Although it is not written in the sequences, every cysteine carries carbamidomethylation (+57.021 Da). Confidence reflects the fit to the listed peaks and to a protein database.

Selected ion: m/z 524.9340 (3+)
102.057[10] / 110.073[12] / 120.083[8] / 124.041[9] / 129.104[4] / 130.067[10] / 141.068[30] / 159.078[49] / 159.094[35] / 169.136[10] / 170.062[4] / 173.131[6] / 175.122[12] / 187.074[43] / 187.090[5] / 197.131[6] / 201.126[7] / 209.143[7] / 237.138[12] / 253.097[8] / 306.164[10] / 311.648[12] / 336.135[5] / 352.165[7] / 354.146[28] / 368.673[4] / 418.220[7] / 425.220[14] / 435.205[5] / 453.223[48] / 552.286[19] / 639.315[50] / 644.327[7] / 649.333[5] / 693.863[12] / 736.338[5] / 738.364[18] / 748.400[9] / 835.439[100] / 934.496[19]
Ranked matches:
1. GEVTDHVPVWFMR [0.99]
Chemical formula: C72H105N19O19S
Calculated monoisotopic mass: 1571.7555 Da
Precursor error: +15.7 ppm
Bonds covered: 7 of 12
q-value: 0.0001
Source protein: Uroporphyrinogen decarboxylase (hemE, A0A1D2LR59)
Taxon: Brochothrix thermosphacta
Peak identities: [(175.122, "y1"), (306.164, "y2"), (639.315, "y4"), (835.439, "y6"), (418.220, "y6++"), (934.496, "y7"), (644.327, "y10++"), (693.863, "y11++"), (187.074, "b2"), (738.364, "b7"), (311.648, "y4-NH3++"), (159.078, "a2"), (169.136, "internal VP-CO"), (173.131, "internal VT-CO"), (197.131, "internal VP"), (201.126, "internal VT"), (209.143, "internal HV-CO"), (237.138, "internal HV"), (253.097, "internal DH"), (336.135, "internal TDH-H2O"), (352.165, "internal DHV"), (354.146, "internal TDH"), (102.057, "immonium E"), (110.073, "immonium H"), (120.083, "immonium F"), (159.094, "immonium W")]

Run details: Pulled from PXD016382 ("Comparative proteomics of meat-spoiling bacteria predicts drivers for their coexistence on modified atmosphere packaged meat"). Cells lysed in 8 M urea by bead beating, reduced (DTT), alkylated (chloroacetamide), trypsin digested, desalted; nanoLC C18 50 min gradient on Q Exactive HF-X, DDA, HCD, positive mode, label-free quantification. Proteins were subjected to digestion with trypsin. Note that the data were acquired on Q Exactive HF-X with HCD fragmentation.